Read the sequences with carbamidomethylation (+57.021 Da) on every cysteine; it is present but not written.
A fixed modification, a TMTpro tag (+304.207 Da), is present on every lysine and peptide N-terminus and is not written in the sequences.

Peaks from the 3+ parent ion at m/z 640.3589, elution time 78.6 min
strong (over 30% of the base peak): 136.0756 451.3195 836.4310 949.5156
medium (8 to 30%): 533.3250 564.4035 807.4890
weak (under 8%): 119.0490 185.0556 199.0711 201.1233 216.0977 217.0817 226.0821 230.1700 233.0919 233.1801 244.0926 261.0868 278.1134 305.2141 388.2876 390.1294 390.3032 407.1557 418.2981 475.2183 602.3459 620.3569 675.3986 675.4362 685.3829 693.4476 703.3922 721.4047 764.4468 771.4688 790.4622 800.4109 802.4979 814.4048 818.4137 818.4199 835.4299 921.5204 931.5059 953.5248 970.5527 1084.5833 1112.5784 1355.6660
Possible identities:
* LDSTDIYNELK (0.99)
Calculated monoisotopic mass: 1918.0545 Da
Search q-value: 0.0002
Protein match: Tripeptidyl-peptidase 2 (Tpp2, Q64560)
Order taken from the database: none
Peaks accounted for:
m/z 136.0756: immonium Y
m/z 199.0711: internal-TD-H2O
m/z 216.0977: internal-NE-CO
m/z 217.0817: internal-TD
m/z 226.0821: internal-NE-H2O
m/z 244.0926: internal-NE
m/z 278.1134: internal-YN
m/z 305.2141: whole tag
m/z 390.3032: a1
m/z 407.1557: internal-YNE
m/z 418.2981: b1
m/z 451.3195: y1
m/z 533.3250: b2
m/z 564.4035: y2
m/z 602.3459: b3-H2O
m/z 620.3569: b3
m/z 675.4362: y3-H2O
m/z 693.4476: y3
m/z 703.3922: b4-H2O
m/z 721.4047: b4
m/z 790.4622: y4-NH3
m/z 807.4890: y4
m/z 818.4199: b5-H2O
m/z 836.4310: b5
m/z 921.5204: a6
m/z 931.5059: b6-H2O
m/z 949.5156: b6
m/z 953.5248: y5-NH3
m/z 970.5527: y5
m/z 1084.5833: a7
m/z 1112.5784: b7
m/z 1355.6660: b9

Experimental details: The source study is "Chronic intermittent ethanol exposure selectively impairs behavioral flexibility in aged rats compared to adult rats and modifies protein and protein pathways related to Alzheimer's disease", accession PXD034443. The sample derives from Rattus norvegicus. Protease for the digest: trypsin. Which instrument? Q Exactive HF.